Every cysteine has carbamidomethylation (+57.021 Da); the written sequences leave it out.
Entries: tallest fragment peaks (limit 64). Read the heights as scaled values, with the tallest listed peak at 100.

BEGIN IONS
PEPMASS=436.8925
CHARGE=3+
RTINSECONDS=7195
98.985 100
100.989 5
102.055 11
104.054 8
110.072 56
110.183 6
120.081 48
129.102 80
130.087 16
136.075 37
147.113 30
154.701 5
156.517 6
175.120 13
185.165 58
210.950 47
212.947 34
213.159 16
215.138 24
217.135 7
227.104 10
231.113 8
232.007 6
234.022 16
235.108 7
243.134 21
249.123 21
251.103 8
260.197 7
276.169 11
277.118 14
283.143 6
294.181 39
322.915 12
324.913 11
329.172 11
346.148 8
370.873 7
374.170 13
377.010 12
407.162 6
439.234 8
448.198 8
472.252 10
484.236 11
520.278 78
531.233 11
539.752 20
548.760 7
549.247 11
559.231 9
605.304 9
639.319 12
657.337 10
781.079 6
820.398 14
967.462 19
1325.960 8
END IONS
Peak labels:
147.113	y1
294.181	y2
520.278	y4
657.337	y5
329.172	y5^2
820.398	y6
967.462	y7
484.236	y7^2
548.760	y8^2
605.304	y9^2
213.159	b2
129.102	y1-H2O
130.087	y1-NH3
276.169	y2-H2O
639.319	y5-H2O
539.752	y8-H2O^2
185.165	a2
215.138	internal-LE-CO
227.104	internal-PE
243.134	internal-LE
249.123	internal-EF-CO
277.118	internal-EF
374.170	internal-PEF
448.198	internal-FYH
102.055	E immonium
110.072	H immonium
120.081	F immonium
136.075	Y immonium
Proposed sequence: VLEFYHPEFK (prob. 0.99)
Chemical formula: C65H89N13O16
Precursor mass error: +0.5 ppm
Cleavages seen: 8 of 9
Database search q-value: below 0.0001
Source protein: UPF0473 protein SAV1615 (SAV1615, Q99TN4)
Observed mass: 1307.656 Da
Order not shown by the fragments: P7-E8

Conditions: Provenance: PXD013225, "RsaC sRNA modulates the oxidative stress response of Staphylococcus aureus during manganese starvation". Organism of origin: Staphylococcus aureus. Conditions of this sample: material: cytoplasmic proteins; method: label-free nanoLC-MS/MS. Digestion was done with trypsin.